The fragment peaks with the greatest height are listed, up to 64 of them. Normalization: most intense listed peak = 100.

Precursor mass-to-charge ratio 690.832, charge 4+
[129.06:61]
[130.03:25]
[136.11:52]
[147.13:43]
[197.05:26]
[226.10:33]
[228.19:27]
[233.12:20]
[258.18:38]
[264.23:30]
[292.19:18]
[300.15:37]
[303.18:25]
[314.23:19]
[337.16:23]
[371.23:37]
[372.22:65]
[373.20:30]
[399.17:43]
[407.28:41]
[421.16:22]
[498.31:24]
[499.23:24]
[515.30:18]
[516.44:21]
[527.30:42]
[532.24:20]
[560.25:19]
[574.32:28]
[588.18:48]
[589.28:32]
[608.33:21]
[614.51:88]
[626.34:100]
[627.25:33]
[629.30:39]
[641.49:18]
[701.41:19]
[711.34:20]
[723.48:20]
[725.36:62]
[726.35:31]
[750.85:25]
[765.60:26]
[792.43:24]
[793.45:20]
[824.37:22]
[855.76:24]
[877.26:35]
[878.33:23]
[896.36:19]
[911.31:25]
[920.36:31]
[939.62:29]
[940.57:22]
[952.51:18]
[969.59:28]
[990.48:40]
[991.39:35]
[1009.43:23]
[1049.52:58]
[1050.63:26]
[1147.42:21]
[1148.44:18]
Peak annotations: {"147.13": "y1 +K", "407.28": "y3 +PY", "574.32": "y4 +S[+79.9663]", "711.34": "y5 +H", "1147.42": "y9", "197.05": "b2 +VP", "399.17": "b4 +SD", "498.31": "b5 +V", "626.34": "b6 +Q", "725.36": "b7 +V", "824.37": "b8 +V", "952.51": "b9 +Q", "129.06": "y1-H2O", "292.19": "y2-H2O", "1049.52": "y9-H3PO4", "1009.43": "y16-H2O^2+", "608.33": "b6-H2O", "136.11": "immonium Y", "627.25": "b6 M+1", "726.35": "b7 M+1", "1050.63": "y9-H3PO4 M+1", "1148.44": "y9 M+1"}
ID: VPSDVQVVQYQELKPDHSHS[+79.9663]PYK (prob. 0.80) or VPSDVQVVQYQELKPDHS[+79.9663]HSPYK (prob. 0.20)
Protein's organism: Mus musculus

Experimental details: Taxon: Mus musculus. Data were collected on Orbitrap Fusion Lumos. Expect fragment mass errors of up to 0.5 m/z.